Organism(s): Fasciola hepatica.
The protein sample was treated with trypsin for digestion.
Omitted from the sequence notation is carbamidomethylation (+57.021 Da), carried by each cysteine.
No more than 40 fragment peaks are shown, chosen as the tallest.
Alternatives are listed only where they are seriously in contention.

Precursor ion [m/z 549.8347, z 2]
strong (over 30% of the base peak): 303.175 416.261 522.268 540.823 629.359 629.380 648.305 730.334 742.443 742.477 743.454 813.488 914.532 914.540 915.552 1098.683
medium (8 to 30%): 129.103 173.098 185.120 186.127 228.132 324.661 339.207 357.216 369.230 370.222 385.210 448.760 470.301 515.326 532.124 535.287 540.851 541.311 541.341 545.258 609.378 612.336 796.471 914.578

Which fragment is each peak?
303.175 is y2 +QR, 416.261 is y3 +I, 515.326 is y4 +V, 629.380 is y5 +N, 742.443 is y6 +I, 813.488 is y7 +A, 914.540 is y8 +T, 357.216 is b4, 470.301 is b5 +I, 612.336 is y5-NH3, 796.471 is y7-NH3, 448.760 is y8-H2O 2+, 339.207 is b4-H2O, 540.823 is precursor-H2O 2+, 541.311 is precursor-NH3 2+

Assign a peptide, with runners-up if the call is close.
LATAINVIQR (high, 99%)